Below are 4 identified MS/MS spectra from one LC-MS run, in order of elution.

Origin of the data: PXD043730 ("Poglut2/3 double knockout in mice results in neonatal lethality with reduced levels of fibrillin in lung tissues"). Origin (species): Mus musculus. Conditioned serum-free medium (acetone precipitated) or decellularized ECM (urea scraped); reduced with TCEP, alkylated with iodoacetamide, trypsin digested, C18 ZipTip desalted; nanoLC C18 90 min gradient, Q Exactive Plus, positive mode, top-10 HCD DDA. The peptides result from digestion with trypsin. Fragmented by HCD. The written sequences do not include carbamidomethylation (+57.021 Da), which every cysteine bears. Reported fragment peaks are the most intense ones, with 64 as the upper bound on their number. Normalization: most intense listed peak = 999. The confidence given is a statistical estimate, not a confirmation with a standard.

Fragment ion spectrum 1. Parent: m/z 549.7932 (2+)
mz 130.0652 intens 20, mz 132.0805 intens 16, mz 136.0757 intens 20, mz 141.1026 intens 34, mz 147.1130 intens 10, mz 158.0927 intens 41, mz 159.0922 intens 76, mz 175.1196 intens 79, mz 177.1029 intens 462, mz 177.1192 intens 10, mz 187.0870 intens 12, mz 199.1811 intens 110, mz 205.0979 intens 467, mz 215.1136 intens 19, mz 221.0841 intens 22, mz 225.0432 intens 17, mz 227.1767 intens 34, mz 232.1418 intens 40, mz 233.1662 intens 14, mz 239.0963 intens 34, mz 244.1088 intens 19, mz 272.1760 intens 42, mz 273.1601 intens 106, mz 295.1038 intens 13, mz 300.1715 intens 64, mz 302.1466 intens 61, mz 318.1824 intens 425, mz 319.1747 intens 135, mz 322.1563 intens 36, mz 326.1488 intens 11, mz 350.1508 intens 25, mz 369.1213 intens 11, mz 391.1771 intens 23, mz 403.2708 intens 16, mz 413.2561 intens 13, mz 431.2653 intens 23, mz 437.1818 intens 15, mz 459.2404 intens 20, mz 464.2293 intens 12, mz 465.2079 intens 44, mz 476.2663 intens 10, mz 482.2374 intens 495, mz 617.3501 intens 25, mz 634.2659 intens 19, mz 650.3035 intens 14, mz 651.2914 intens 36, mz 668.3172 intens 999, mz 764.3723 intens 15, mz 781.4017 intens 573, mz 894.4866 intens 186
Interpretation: GFLLWYSGR (0.99)
Modified residues: none
Monoisotopic mass: 1097.5658 Da
Share of listed intensity explained: 91%
Bond coverage: 7 of 8
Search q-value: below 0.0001
Protein: Procollagen C-endopeptidase enhancer 1 (Pcolce, Q61398)
Ion assignments:
mz 130.0652 intens 20 unknown, mz 132.0805 intens 16 unknown, mz 136.0757 intens 20 immonium Y, mz 141.1026 intens 34 unknown, mz 147.1130 intens 10 unknown, mz 158.0927 intens 41 y1-NH3+, mz 159.0922 intens 76 immonium W, mz 175.1196 intens 79 y1+, mz 177.1029 intens 462 a2+, mz 177.1192 intens 10 unknown, mz 187.0870 intens 12 b2-H2O+, mz 199.1811 intens 110 LL-CO internal, mz 205.0979 intens 467 b2+, mz 215.1136 intens 19 y2-NH3+, mz 221.0841 intens 22 unknown, mz 225.0432 intens 17 unknown, mz 227.1767 intens 34 LL internal, mz 232.1418 intens 40 y2+, mz 233.1662 intens 14 unknown, mz 239.0963 intens 34 unknown, mz 244.1088 intens 19 unknown, mz 272.1760 intens 42 unknown, mz 273.1601 intens 106 unknown, mz 295.1038 intens 13 unknown, mz 300.1715 intens 64 b3-H2O+, mz 302.1466 intens 61 y3-NH3+, mz 318.1824 intens 425 b3+, mz 319.1747 intens 135 y3+, mz 322.1563 intens 36 WY-CO internal, mz 326.1488 intens 11 y5-NH3++, mz 350.1508 intens 25 WY internal, mz 369.1213 intens 11 unknown, mz 391.1771 intens 23 unknown, mz 403.2708 intens 16 a4+, mz 413.2561 intens 13 b4-H2O+, mz 431.2653 intens 23 b4+, mz 437.1818 intens 15 WYS internal, mz 459.2404 intens 20 unknown, mz 464.2293 intens 12 y4-H2O+, mz 465.2079 intens 44 y4-NH3+, mz 476.2663 intens 10 unknown, mz 482.2374 intens 495 y4+, mz 617.3501 intens 25 b5+, mz 634.2659 intens 19 unknown, mz 650.3035 intens 14 y5-H2O+, mz 651.2914 intens 36 y5-NH3+, mz 668.3172 intens 999 y5+, mz 764.3723 intens 15 y6-NH3+, mz 781.4017 intens 573 y6+, mz 894.4866 intens 186 y7+

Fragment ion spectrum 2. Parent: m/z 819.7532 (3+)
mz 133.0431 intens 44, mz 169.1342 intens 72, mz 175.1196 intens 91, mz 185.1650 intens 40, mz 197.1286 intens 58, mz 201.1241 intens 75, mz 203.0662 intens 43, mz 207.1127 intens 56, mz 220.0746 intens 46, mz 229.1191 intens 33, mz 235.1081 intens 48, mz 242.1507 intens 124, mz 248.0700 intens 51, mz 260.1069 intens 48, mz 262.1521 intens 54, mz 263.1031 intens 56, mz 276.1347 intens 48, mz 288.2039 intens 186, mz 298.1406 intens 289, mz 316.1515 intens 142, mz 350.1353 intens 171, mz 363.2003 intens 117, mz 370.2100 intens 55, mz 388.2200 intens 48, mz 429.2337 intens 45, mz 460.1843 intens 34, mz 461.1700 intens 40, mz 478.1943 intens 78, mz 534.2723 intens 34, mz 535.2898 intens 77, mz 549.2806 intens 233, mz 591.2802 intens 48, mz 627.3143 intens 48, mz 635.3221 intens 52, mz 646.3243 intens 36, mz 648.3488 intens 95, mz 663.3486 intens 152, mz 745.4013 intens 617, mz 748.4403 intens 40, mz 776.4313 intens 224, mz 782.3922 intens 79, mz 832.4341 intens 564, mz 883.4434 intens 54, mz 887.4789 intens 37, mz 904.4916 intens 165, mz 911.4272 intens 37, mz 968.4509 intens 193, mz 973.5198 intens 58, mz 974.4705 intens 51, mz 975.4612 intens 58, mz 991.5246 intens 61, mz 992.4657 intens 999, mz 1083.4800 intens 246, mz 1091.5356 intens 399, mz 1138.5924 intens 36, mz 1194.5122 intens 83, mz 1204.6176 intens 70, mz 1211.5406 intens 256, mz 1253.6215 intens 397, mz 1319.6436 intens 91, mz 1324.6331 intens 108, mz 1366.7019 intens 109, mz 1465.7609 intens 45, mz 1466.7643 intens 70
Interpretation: KSATFQIQSFDIVCSPVWTSR (0.99)
Modified residues: only the fixed ones
Monoisotopic mass: 2456.2158 Da
Share of listed intensity explained: 73%
Bond coverage: 17 of 20
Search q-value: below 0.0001
Protein: Collagen alpha-1(XII) chain (Col12a1, Q60847)
Ion assignments:
mz 133.0431 intens 44 immonium C(cam), mz 169.1342 intens 72 PV-CO internal, mz 175.1196 intens 91 y1+, mz 185.1650 intens 40 unknown, mz 197.1286 intens 58 PV internal, mz 201.1241 intens 75 DI-CO internal, mz 203.0662 intens 43 unknown, mz 207.1127 intens 56 SF-CO internal, mz 220.0746 intens 46 CS-CO internal, mz 229.1191 intens 33 DI internal, mz 235.1081 intens 48 SF internal, mz 242.1507 intens 124 QI internal, mz 248.0700 intens 51 CS internal, mz 260.1069 intens 48 VC internal, mz 262.1521 intens 54 y2+, mz 263.1031 intens 56 FD internal, mz 276.1347 intens 48 FQ internal, mz 288.2039 intens 186 unknown, mz 298.1406 intens 289 unknown, mz 316.1515 intens 142 unknown, mz 350.1353 intens 171 SFD internal, mz 363.2003 intens 117 y3+, mz 370.2100 intens 55 b4-H2O+, mz 388.2200 intens 48 b4+, mz 429.2337 intens 45 unknown, mz 460.1843 intens 34 unknown, mz 461.1700 intens 40 unknown, mz 478.1943 intens 78 QSFD internal, mz 534.2723 intens 34 unknown, mz 535.2898 intens 77 b5+, mz 549.2806 intens 233 y4+, mz 591.2802 intens 48 unknown, mz 627.3143 intens 48 b11++, mz 635.3221 intens 52 unknown, mz 646.3243 intens 36 b6-NH3+, mz 648.3488 intens 95 y5+, mz 663.3486 intens 152 b6+, mz 745.4013 intens 617 y6+, mz 748.4403 intens 40 a7+, mz 776.4313 intens 224 b7+, mz 782.3922 intens 79 unknown, mz 832.4341 intens 564 y7+, mz 883.4434 intens 54 unknown, mz 887.4789 intens 37 unknown, mz 904.4916 intens 165 b8+, mz 911.4272 intens 37 unknown, mz 968.4509 intens 193 unknown, mz 973.5198 intens 58 b9-H2O+, mz 974.4705 intens 51 unknown, mz 975.4612 intens 58 unknown, mz 991.5246 intens 61 b9+, mz 992.4657 intens 999 y8+, mz 1083.4800 intens 246 unknown, mz 1091.5356 intens 399 y9+, mz 1138.5924 intens 36 b10+, mz 1194.5122 intens 83 unknown, mz 1204.6176 intens 70 y10+, mz 1211.5406 intens 256 unknown, mz 1253.6215 intens 397 b11+, mz 1319.6436 intens 91 y11+, mz 1324.6331 intens 108 unknown, mz 1366.7019 intens 109 b12+, mz 1465.7609 intens 45 b13+, mz 1466.7643 intens 70 b13+ iso1
Likely co-fragmented peptide: DSLLQDGEFTMDLR [z=2] - b2+ 203.0662, y2+ 288.2039, b3+ 316.1515, b4+ 429.2337, y4+ 534.2723, y5+ 635.3221, y6+ 782.3922, y7+ 911.4272, y8+ 968.4509, y9+ 1083.4800, y10+ 1211.5406, y11+ 1324.6331

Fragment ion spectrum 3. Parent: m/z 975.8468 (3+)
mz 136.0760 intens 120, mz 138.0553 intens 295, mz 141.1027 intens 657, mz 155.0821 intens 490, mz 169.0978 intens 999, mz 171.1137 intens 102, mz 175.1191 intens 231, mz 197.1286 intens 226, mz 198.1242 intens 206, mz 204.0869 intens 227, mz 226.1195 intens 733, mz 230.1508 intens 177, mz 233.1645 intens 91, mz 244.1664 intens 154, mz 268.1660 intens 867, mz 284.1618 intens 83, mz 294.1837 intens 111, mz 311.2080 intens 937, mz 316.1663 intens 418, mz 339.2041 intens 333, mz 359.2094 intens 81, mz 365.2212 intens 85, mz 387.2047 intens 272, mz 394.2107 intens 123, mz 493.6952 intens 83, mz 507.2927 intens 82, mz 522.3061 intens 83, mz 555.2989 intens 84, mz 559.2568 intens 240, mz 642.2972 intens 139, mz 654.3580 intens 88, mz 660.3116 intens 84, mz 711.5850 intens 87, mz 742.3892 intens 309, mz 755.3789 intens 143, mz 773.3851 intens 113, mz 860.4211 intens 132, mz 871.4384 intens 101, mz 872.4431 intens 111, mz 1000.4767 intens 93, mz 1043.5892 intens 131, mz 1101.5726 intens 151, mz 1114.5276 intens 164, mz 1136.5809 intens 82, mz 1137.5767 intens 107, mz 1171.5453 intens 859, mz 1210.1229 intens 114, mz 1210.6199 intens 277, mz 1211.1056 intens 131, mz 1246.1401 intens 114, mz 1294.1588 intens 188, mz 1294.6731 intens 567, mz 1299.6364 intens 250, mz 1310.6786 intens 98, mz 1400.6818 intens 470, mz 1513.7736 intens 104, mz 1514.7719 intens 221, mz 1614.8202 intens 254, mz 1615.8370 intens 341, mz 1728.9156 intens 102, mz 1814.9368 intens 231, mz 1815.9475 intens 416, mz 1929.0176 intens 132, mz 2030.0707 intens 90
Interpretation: IGPAPAFAGDTISLTITKGNEEGYFVTR (0.99)
Modified residues: none
Monoisotopic mass: 2924.4920 Da
Share of listed intensity explained: 57%
Bond coverage: 17 of 27
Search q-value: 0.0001
Protein: Fibulin-2 (Fbln2, P37889)
Ion assignments:
mz 136.0760 intens 120 immonium Y, mz 138.0553 intens 295 unknown, mz 141.1027 intens 657 unknown, mz 155.0821 intens 490 unknown, mz 169.0978 intens 999 unknown, mz 171.1137 intens 102 b2+, mz 175.1191 intens 231 y1+, mz 197.1286 intens 226 unknown, mz 198.1242 intens 206 unknown, mz 204.0869 intens 227 unknown, mz 226.1195 intens 733 GPA internal, mz 230.1508 intens 177 unknown, mz 233.1645 intens 91 unknown, mz 244.1664 intens 154 unknown, mz 268.1660 intens 867 b3+, mz 284.1618 intens 83 unknown, mz 294.1837 intens 111 unknown, mz 311.2080 intens 937 a4+, mz 316.1663 intens 418 PAF internal, mz 339.2041 intens 333 b4+, mz 359.2094 intens 81 unknown, mz 365.2212 intens 85 unknown, mz 387.2047 intens 272 APAF internal, mz 394.2107 intens 123 unknown, mz 493.6952 intens 83 unknown, mz 507.2927 intens 82 b6+, mz 522.3061 intens 83 y4+, mz 555.2989 intens 84 PAPAFA internal, mz 559.2568 intens 240 PAFAGD internal, mz 642.2972 intens 139 unknown, mz 654.3580 intens 88 b7+, mz 660.3116 intens 84 unknown, mz 711.5850 intens 87 unknown, mz 742.3892 intens 309 y6+, mz 755.3789 intens 143 unknown, mz 773.3851 intens 113 unknown, mz 860.4211 intens 132 unknown, mz 871.4384 intens 101 y7+, mz 872.4431 intens 111 y7+ iso1, mz 1000.4767 intens 93 y8+, mz 1043.5892 intens 131 unknown, mz 1101.5726 intens 151 unknown, mz 1114.5276 intens 164 y9+, mz 1136.5809 intens 82 y21++, mz 1137.5767 intens 107 unknown, mz 1171.5453 intens 859 y10+, mz 1210.1229 intens 114 y22++, mz 1210.6199 intens 277 y22++ iso1, mz 1211.1056 intens 131 unknown, mz 1246.1401 intens 114 unknown, mz 1294.1588 intens 188 y24++, mz 1294.6731 intens 567 unknown, mz 1299.6364 intens 250 y11+, mz 1310.6786 intens 98 unknown, mz 1400.6818 intens 470 y12+, mz 1513.7736 intens 104 y13+, mz 1514.7719 intens 221 unknown, mz 1614.8202 intens 254 y14+, mz 1615.8370 intens 341 y14+ iso1, mz 1728.9156 intens 102 unknown, mz 1814.9368 intens 231 y16+, mz 1815.9475 intens 416 y16+ iso1, mz 1929.0176 intens 132 unknown, mz 2030.0707 intens 90 unknown

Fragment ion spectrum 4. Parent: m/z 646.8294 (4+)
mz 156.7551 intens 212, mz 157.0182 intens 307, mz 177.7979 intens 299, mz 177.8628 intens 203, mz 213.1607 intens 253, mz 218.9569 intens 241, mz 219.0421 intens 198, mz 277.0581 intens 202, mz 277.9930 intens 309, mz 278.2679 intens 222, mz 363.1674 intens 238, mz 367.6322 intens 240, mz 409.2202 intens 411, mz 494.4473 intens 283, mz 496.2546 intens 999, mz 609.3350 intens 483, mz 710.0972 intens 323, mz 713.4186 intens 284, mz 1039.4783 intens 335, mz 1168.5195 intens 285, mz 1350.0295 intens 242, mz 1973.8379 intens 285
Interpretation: VLTQIGTSIQDFLEAEDDLSSFR (0.90)
Modified residues: none
Monoisotopic mass: 2583.2704 Da
Share of listed intensity explained: 45%
Bond coverage: 7 of 22
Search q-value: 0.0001
Protein: Periostin (Postn, Q62009)
Ion assignments:
mz 156.7551 intens 212 unknown, mz 157.0182 intens 307 unknown, mz 177.7979 intens 299 unknown, mz 177.8628 intens 203 unknown, mz 213.1607 intens 253 b2+, mz 218.9569 intens 241 unknown, mz 219.0421 intens 198 unknown, mz 277.0581 intens 202 unknown, mz 277.9930 intens 309 unknown, mz 278.2679 intens 222 unknown, mz 363.1674 intens 238 unknown, mz 367.6322 intens 240 unknown, mz 409.2202 intens 411 y3+, mz 494.4473 intens 283 unknown, mz 496.2546 intens 999 y4+, mz 609.3350 intens 483 y5+, mz 710.0972 intens 323 unknown, mz 713.4186 intens 284 b7+, mz 1039.4783 intens 335 y9+, mz 1168.5195 intens 285 y10+, mz 1350.0295 intens 242 unknown, mz 1973.8379 intens 285 unknown